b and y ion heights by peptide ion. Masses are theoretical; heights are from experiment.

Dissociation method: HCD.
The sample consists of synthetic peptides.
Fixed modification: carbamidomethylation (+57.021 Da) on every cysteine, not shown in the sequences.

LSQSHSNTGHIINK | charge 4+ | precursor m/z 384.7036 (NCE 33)
131.081 3 y2^2
147.113 50 y1
201.123 12 b2
244.166 8 y4^2
261.156 100 y2
312.695 26 y5^2
341.206 9 y6^2
374.240 53 y3
391.730 7 y7^2
403.211 8 y11^3
448.751 3 y8^2
474.908 10 y13^3
487.324 42 y4
492.267 15 y9^2
525.242 18 b10^2
560.797 16 y10^2
581.784 3 b11^2
604.313 12 y11^2
624.383 15 y5
668.342 3 y12^2
681.404 12 y6
782.452 6 y7
896.495 7 y8
912.417 3 b9
983.527 13 y9

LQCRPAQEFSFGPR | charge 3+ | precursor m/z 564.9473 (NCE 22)
242.150 20 b2
329.193 7 y3
355.685 2 y6^2
363.689 1 b6^2
402.181 2 b3
427.719 8 b7^2
476.262 7 y4
492.240 13 b8^2
558.282 5 b4
563.294 16 y5
565.774 7 b9^2
568.280 3 y10^2
609.290 4 b10^2
646.331 6 y11^2
710.362 10 y6
726.346 100 y12^2
790.375 17 y13^2
839.405 6 y7
983.473 3 b8

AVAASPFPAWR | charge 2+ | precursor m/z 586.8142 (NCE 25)
171.113 34 b2
175.119 2 y1
242.150 36 b3
313.187 18 b4
361.198 1 y2
387.208 20 y6^2
400.219 22 b5
430.724 17 y7^2
501.761 3 y9^2
529.288 15 y4
644.340 1 b7
676.357 4 y5
773.409 100 y6
860.441 45 y7
931.478 22 y8
1002.516 32 y9

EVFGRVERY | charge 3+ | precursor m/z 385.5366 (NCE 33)
182.081 7 y1
229.118 2 b2
338.182 7 y2
361.701 4 y5^2
390.212 91 y6^2
463.746 100 y7^2
467.225 8 y3
513.280 7 y8^2
566.293 15 y4
589.309 6 b5

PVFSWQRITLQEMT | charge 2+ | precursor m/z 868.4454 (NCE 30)
120.066 12 y1
197.128 100 b2
251.106 25 y2
344.197 27 b3
380.149 5 y3
431.229 21 b4
451.238 8 b7^2
507.780 12 b8^2
508.207 8 y4
558.303 27 b9^2
614.846 15 b10^2
617.308 5 b5
678.875 52 b11^2
743.396 60 b12^2
745.367 6 b6
808.916 3 b13^2
901.468 25 b7
991.524 12 y8
1014.552 28 b8
1115.600 28 b9
1119.583 16 y9
1228.684 47 b10
1305.662 14 y10
1356.742 33 b11
1392.694 28 y11
1485.785 29 b12
1539.762 47 y12
1638.831 4 y13

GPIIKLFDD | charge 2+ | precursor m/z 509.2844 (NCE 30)
134.045 19 y1
155.081 100 b2
249.072 32 y2
268.166 36 b3
381.250 10 b4
396.140 5 y3
442.766 4 b8^2
480.774 27 y8^2
509.224 12 y4
622.429 11 b6
637.319 48 y5
750.403 95 y6
769.497 11 b7
863.487 48 y7
884.524 8 b8